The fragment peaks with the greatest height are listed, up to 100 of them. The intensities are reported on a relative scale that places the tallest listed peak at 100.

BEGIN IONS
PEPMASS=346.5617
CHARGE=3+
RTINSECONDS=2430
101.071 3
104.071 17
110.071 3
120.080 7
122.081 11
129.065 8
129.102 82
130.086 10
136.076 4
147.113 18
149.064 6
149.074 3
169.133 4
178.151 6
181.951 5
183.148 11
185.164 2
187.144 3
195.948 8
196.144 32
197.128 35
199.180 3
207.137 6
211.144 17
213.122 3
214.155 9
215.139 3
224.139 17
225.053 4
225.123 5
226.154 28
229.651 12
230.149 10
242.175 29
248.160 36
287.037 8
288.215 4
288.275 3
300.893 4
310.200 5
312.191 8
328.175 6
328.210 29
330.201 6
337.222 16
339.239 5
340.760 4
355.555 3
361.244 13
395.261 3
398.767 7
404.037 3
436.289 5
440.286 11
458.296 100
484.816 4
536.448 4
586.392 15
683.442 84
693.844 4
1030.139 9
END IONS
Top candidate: QILPKPLTK [0.99]
Molecular formula: C49H88N12O12; Error: -1.2 ppm; Intensity explained: 69%; Bond coverage: 7 of 8; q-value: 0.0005; Measured neutral mass: 1036.663 Da
Peak identities:
101.07,a1
129.10,y1-H2O
130.09,y1-NH3
147.11,y1
183.15,int. LP-CO
187.14,int. LT-CO
197.13,int. LT-H2O
211.14,int. LP
214.16,a2
215.14,int. LT
224.14,b2-H2O
225.12,b2-NH3
226.15,int. PK
229.65,y4++
230.15,y2-H2O
248.16,y2
312.19,int. PLT
337.22,b3-H2O
339.24,int. LPK
361.24,y3
398.77,y7++
436.29,int. LPKP
440.29,y4-H2O
458.30,y4
586.39,y5
683.44,y6

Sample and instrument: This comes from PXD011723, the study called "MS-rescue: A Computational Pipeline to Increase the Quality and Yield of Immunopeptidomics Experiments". Sample: Homo sapiens. Immunopeptidomics of the Jurkat T-cell leukemia line, in which HLA class I peptides were isolated after cell lysis with different detergents at concentrations above or below their critical micelle concentration. The data serve to test a computational pipeline that refines peptide-spectrum assignment using the HLA allele binding specificities of the cell line. Detergent lysis, W6/32 anti-HLA class I immunoprecipitation, acid elution, reversed-phase prefractionation pooled into two fractions (odd/even), nano-UPLC-MS/MS on Orbitrap Fusion Lumos, unspecific cleavage, label-free. Experimental condition: strain: Jurkat; material: cells; health: T-cell acute lymphoblastic leukemia; treatment: lysis with Triton X-100; dose: 0.113% (w/v); detergent concentration: high relative to critical micelle concentration; extract: HLA class I immunoprecipitation (W6/32); fraction: pooled odd fractions. Protease: none. Acquisition was done on Orbitrap Fusion Lumos.